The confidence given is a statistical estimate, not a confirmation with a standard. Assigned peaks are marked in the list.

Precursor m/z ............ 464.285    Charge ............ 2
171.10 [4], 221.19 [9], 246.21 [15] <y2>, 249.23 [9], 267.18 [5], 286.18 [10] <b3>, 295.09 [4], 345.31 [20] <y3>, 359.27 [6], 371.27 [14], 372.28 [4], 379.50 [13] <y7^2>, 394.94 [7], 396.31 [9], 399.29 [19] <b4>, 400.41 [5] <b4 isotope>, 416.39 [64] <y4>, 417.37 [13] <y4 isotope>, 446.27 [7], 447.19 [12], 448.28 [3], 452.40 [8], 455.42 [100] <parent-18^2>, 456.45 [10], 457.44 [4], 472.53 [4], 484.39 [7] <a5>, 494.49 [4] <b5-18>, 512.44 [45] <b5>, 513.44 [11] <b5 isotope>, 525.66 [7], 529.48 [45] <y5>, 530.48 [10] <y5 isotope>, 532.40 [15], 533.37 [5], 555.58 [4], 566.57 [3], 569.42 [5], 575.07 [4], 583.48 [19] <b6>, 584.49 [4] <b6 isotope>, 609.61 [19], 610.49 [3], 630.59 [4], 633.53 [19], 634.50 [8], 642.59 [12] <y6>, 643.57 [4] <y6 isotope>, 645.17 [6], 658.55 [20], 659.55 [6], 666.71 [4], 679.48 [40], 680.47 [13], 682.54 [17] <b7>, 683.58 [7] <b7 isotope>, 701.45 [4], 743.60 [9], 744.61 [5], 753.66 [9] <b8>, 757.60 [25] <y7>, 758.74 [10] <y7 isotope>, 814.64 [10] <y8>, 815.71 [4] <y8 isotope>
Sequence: LGDLLAVAR - high
Chemical formula: C41H74N12O12
Precursor neutral mass: 926.555 Da
Order not shown by the fragments: none

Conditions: The sample derives from Selaginella moellendorffii. Recorded for this sample: run type: fraction series; material: green tissue; extract: native protein extract, size exclusion chromatography; fraction: SEC fraction 26. Digestion: trypsin. Instrument | Orbitrap Fusion Lumos. Expect fragment mass errors of up to 0.5 m/z.